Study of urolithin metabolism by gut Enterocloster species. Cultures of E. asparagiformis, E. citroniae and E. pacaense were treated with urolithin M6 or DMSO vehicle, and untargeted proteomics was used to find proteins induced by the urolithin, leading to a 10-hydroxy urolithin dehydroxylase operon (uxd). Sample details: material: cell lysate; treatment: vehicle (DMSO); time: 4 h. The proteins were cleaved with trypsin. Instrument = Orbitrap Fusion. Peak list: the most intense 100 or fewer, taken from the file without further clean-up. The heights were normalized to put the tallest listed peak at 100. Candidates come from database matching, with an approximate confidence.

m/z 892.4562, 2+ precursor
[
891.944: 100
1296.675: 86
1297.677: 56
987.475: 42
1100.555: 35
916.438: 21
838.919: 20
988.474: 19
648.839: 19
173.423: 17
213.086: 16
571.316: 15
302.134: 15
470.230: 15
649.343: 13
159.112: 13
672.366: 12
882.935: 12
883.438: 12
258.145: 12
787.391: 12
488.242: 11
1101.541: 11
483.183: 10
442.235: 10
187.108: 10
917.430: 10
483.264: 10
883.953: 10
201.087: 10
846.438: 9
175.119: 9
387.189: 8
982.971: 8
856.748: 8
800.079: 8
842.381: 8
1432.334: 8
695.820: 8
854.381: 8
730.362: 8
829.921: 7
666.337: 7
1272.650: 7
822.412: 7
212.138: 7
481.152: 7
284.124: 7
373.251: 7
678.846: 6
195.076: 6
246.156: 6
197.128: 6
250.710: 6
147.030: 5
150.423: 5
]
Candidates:
#1 SVAETPVLAEDTPVEAR [confident]
Elemental formula: C76H126N20O29
Monoisotopic mass: 1782.9000 Da
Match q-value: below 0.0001
Observed mass: 1782.898 Da
Peaks accounted for: 159.11 a2, 175.12 y1, 187.11 b2, 197.13 int PV, 201.09 int AE, 246.16 y2, 258.15 b3, 284.12 int AET-H2O, 302.13 int AET, 387.19 b4, 470.23 b5-H2O, 571.32 y5, 648.84 y12++, 649.34 y12++ M+1, 666.34 b7-H2O, 672.37 y6, 787.39 y7, 883.95 precursor-NH3++, 916.44 y8, 987.48 y9, 988.47 y9 M+1, 1100.56 y10, 1296.68 y12, 1297.68 y12 M+1